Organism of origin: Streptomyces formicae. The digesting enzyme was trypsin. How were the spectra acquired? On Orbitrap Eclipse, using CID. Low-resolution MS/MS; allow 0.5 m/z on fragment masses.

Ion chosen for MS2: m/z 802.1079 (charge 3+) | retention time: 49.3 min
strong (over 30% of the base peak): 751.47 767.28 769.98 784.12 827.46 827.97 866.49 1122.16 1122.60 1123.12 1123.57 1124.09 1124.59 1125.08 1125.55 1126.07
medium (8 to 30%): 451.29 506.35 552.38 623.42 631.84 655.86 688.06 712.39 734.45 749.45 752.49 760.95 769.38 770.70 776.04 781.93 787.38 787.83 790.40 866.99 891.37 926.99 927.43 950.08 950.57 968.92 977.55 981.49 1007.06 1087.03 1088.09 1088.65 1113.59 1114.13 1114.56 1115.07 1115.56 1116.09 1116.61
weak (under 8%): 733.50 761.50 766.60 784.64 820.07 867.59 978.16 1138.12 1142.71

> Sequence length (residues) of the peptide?
It contains 18 residues.

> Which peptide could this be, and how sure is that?
(tmtpro)-SNPGRPAGTPALDDQATK(tmtpro)
Confidence in the match: confident, 99%
Could also be: -

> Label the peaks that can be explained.
451.29 y1; 506.35 b2; 552.38 y2; 623.42 y3; 631.84 y9++; 655.86 b11++; 712.39 b12++; 733.50 y4-H2O; 734.45 y4-NH3; 751.47 y4; 752.49 y4 M+1; 769.98 b13++; 827.46 b14++; 866.49 y5; 891.37 b15++; 926.99 b16++; 950.08 y16++; 977.55 b17++; 981.49 y6; 1007.06 y17++; 1142.71 b9